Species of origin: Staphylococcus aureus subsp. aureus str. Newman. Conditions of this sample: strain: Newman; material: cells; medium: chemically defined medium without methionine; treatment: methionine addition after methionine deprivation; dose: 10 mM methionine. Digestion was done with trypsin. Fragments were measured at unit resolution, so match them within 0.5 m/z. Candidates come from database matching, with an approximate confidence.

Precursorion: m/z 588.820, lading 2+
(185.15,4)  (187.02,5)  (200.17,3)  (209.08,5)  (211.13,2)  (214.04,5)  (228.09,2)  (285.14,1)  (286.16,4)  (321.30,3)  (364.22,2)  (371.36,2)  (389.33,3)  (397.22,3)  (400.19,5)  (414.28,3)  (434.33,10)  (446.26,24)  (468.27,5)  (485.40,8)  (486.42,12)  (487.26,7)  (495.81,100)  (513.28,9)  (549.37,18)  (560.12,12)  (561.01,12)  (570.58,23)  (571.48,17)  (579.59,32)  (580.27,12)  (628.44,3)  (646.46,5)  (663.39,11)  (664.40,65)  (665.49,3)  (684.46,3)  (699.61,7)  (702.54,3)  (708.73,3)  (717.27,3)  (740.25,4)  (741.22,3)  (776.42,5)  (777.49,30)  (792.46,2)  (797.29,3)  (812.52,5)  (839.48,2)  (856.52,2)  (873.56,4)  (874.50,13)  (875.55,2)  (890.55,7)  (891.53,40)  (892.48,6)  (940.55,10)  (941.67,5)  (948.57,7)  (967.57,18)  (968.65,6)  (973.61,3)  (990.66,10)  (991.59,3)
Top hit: GEVNIDDLK[Label:13C(6)15N(2)]R[Label:13C(6)15N(4)] - 99%
Mods: a heavy SILAC label on K9 and a heavy SILAC label on R10
Intensity explained: 63%
From protein: Probable glycine dehydrogenase (decarboxylating) subunit 2 (gcvPB, A6QH79)
Residues: 196-205
Precursor neutral mass: 1175.625 Da
Residues whose order the peaks leave open: G1-E2
Labelled peaks: {"495.81": "y8(2+)", "664.40": "y5", "891.53": "y7", "579.59": "prec-18(2+)", "777.49": "y6", "446.26": "y7(2+)", "549.37": "y4", "874.50": "y7-17", "434.33": "y3", "990.66": "y8", "513.28": "b5", "892.48": "y7 iso1", "187.02": "b2", "646.46": "y5-18", "400.19": "b4", "873.56": "y7-18", "286.16": "b3", "185.15": "y1", "665.49": "y5 iso1", "628.44": "b6", "973.61": "y8-17", "991.59": "y8 iso1", "389.33": "y6(2+)", "321.30": "y2", "875.55": "y7-17 iso1", "856.52": "b8", "839.48": "b8-17"}